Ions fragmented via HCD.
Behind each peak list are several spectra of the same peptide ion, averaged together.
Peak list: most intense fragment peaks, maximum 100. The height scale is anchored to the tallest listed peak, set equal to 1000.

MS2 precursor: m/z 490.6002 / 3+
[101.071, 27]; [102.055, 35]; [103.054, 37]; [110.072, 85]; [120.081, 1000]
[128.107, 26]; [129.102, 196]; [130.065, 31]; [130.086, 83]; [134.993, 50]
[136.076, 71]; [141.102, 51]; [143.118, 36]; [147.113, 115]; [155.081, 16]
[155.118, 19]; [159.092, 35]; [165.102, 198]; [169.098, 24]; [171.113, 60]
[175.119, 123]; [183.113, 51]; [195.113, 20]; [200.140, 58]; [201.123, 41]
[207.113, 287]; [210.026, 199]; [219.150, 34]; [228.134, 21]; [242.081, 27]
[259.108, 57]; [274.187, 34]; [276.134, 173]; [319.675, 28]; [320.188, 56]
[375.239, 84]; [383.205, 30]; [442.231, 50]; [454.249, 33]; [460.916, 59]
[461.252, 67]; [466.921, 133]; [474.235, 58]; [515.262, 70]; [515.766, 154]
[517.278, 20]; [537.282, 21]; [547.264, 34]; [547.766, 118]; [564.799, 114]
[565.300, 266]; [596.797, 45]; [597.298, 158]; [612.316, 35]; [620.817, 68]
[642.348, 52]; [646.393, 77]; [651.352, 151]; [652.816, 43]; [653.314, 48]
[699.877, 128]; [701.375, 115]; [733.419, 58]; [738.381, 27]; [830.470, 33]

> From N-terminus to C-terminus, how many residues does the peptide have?
Residue count: 13.

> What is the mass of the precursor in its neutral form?
That works out to 1468.779 Da: (m/z − 1.00728) × 3.

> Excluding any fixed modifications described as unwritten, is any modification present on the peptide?
None to report.

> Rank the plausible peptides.
APERWPSGTITVR, probability 0.99

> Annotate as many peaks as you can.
{"imm E": 102.055, "a2": 141.102, "imm W": 159.092, "b2": 169.098, "y1": 175.119, "y2": 274.187, "y3": 375.239, "y12+++": 466.921, "y11-H2O++": 642.348, "y6": 646.393, "y11++": 651.352, "y12++": 699.877, "y7": 733.419, "y8": 830.470}